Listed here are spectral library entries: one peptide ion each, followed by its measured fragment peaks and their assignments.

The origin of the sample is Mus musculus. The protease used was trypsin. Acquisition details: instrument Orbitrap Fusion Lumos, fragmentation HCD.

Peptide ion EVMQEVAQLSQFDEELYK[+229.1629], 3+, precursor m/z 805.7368
120.081 14 Imm-F
136.076 14 Imm-Y
178.202 49
183.112 6
200.103 8 int. AQ
201.123 20 a2
211.107 4 b2-H2O
215.139 4
216.098 12 int. SQ
217.082 4 int. DE-CO
229.118 15 b2
230.170 24 cleaved tag
241.082 7 int. EE-H2O
242.149 3 int. QL
245.077 13 int. DE
249.160 4
258.108 11 int. QE
259.092 6 int. EE
260.106 13 int. MQ
263.103 9 int. FD
311.171 4 int. QLS-H2O
312.155 4
329.182 4 int. QLS
340.150 4
342.148 7 b3-H2O
357.176 10 int. QEV
358.161 4
359.175 4 int. VMQ
374.119 5 int. DEE
374.135 4 int. FDE-H2O
376.276 73 y1
377.184 4
389.149 12 int. MQE
392.145 4 int. FDE
470.206 4 b4-H2O
488.217 12 b4
521.187 4 int. FDEE
539.339 100 y2
548.361 8
599.249 14 b5-H2O
606.366 6
617.259 15 b5
619.397 4
652.423 48 y3
698.317 6 b6-H2O
716.327 8 b6
763.454 4 y4-H2O
778.414 5
781.465 19 y4
787.365 5 b7
789.500 4
800.398 3
814.541 3
892.495 7 y5-H2O
910.506 15 y5
916.424 4
980.494 4
983.642 3
1008.516 5 y6-NH3
1011.557 4
1025.534 17 y6
1172.602 12 y7
1301.667 4
1387.688 4 y9
Confidence: confident, 99%

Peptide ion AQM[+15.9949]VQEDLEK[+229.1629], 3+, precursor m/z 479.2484
120.081 7
155.118 3
178.204 5
181.061 2
183.076 5 b2-NH3
183.113 2
185.056 3
195.077 3
199.071 3
200.103 24 b2
201.123 9
209.610 4
212.103 3
219.116 14 int. M[+15.9949]V-CO
227.066 6 int. ED-H2O
228.134 3 int. VQ
230.170 19 cleaved tag
241.082 10
244.158 6 y2-H2O(2+)
245.077 3 int. ED
247.111 9 int. M[+15.9949]V
248.181 2
255.145 4
258.109 3 int. QE
259.075 2
264.138 3
266.114 2
283.140 4 b3-CH4SO
294.145 5
304.096 6
311.172 3
330.112 4 b3-NH3
331.254 2
338.098 3
347.139 42 b3
355.125 4 int. QED-H2O
356.109 4
358.143 2
359.250 3 y1-NH3
373.136 5 int. QED
375.170 10 int. QM[+15.9949]V
375.273 2
376.276 100 y1
386.260 2
403.165 3
405.177 3
411.170 2
418.212 6 a4
429.180 2 b4-NH3
446.207 17 b4
463.234 5
475.344 5
487.308 24 y2-H2O
505.318 97 y2
510.267 3 b5-CH4SO
572.397 3
574.266 5 b5
612.402 3
618.402 23 y3
619.239 3
703.308 2 b6
733.429 9 y4
844.462 3 y5-H2O
862.471 3 y5
Confidence: confident, 99%